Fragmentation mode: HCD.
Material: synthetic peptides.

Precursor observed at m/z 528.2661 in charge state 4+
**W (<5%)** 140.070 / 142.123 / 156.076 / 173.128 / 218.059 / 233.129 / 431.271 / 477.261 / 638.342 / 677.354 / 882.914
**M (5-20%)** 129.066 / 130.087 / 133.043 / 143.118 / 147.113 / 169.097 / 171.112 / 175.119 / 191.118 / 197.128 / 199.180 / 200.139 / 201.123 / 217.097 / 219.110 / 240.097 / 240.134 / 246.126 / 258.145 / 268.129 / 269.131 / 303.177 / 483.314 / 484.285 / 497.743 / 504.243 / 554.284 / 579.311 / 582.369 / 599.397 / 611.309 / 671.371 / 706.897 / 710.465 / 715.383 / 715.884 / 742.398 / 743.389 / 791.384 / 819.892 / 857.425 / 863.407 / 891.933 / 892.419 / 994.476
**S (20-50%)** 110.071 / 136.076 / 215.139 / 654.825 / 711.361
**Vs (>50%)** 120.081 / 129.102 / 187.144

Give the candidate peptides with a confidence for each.
TILGSGC(cam)LSNLHDSSHKQR
How sure: almost certain, 99%

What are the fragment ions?
110.071 → imm(H)
133.043 → imm(C(cam))
143.118 → internal LG-CO
171.112 → internal LG
173.128 → internal LS-CO
175.119 → y1
187.144 → a2
197.128 → b2-H2O
201.123 → internal LS
215.139 → b2
218.059 → internal GC(cam)
240.134 → internal LGS-H2O
258.145 → internal LGS
303.177 → y2
431.271 → y3
497.743 → y8(2+)
554.284 → y9(2+)
611.309 → y10(2+)
638.342 → y5-NH3
654.825 → y11(2+)
711.361 → y12(2+)
742.398 → y6
791.384 → y13(2+)
819.892 → y14(2+)
857.425 → y7
863.407 → y15(2+)
882.914 → y16-H2O(2+)
891.933 → y16(2+)
994.476 → y8

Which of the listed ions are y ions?
y1, y2, y3, y6, y7, y8, y9, y10, y11, y12, y13, y14, y15 and y16.

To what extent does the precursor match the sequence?
Theoretical m/z 528.2669; mass error -1.5 ppm.

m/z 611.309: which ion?
Assignment for m/z 611.309: y10(2+), i.e. the last 10 residues (NLHDSSHKQR), charge 2+.